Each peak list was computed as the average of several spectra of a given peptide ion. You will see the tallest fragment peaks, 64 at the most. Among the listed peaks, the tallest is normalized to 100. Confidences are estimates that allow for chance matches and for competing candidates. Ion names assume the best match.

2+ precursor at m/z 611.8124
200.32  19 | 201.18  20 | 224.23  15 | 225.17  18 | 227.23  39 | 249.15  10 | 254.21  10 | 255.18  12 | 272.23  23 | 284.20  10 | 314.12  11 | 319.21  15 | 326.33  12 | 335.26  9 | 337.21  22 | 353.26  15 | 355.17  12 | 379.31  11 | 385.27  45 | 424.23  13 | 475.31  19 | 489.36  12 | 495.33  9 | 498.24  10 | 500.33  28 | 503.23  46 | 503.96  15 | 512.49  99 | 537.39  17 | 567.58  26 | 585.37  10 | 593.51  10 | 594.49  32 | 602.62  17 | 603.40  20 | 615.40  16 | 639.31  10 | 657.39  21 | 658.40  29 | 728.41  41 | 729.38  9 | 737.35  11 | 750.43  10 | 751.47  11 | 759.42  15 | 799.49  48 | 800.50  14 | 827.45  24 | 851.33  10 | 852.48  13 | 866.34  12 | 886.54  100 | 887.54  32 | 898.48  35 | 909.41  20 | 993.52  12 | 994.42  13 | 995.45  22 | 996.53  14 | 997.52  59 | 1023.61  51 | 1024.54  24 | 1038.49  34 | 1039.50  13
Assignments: 272.23 is y2+ +PR | 385.27 is y3+ +I | 500.33 is y4+ +D | 615.40 is y5+ +D | 728.41 is y6+ +L | 799.49 is y7+ +A | 886.54 is y8+ +S | 1023.61 is y9+ +H | 512.49 is y9++ | 337.21 is b3+ +AQH | 424.23 is b4+ +S | 495.33 is b5+ +A | 254.21 is y2-H2O+ | 255.18 is y2-NH3+ | 319.21 is b3-H2O+ | 729.38 is y6+ isotope | 800.50 is y7+ isotope | 887.54 is y8+ isotope | 1024.54 is y9+ isotope
Peptide candidates:
- AQHSALDDIPR | 99%
Formula: C51H83N17O18 | Monoisotopic mass: 1221.6102 Da | Share of listed intensity explained: 42% | Bonds covered: 8 of 10 | From protein: Nucleoside triphosphate pyrophosphohydrolase (mazG, P0AEY3) | Location: 127-137 | Species: Escherichia coli | Order not fixed by the main ion series: A1-Q2, P10-R11

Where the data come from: Biological source: Escherichia coli. Precursors were fragmented using HCD. Low-resolution MS/MS; allow 0.5 m/z on fragment masses.